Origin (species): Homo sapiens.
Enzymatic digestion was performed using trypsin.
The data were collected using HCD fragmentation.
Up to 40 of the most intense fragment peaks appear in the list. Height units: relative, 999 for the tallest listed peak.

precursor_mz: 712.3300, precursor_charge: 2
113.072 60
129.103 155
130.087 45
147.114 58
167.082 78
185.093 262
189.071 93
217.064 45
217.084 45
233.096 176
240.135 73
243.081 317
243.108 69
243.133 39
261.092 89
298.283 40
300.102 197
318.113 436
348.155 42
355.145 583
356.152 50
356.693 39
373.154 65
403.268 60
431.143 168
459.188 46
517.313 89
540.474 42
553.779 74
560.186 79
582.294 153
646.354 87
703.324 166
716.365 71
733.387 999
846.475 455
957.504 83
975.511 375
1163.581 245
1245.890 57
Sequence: EMGMEISENQKK [probable, 90%]
Modifications: none; Chemical formula: C57H98N16O22S2; Theoretical neutral mass: 1422.6483 Da; Intensity explained: 77%; Backbone bonds with an ion: 9 of 11; Protein: Spermatogenesis-associated protein 13 (SPATA13, Q96N96); Organism: Homo sapiens; Observed mass: 1422.645 Da
Interpreted peaks: 129.103 y1-H2O, 130.087 y1-NH3, 147.114 y1, 189.071 internal MG, 217.084 internal SE, 233.096 a2, 243.081 b2-H2O, 243.108 internal NQ, 243.133 internal EI, 261.092 b2, 300.102 b3-H2O, 318.113 b3, 403.268 y3, 431.143 b4-H2O, 459.188 internal SENQ, 517.313 y4, 553.779 y9^2+, 560.186 b5-H2O, 582.294 y10^2+, 646.354 y5, 703.324 prec-H2O^2+, 716.365 y6-NH3, 733.387 y6, 846.475 y7, 957.504 y8-H2O, 975.511 y8, 1163.581 y10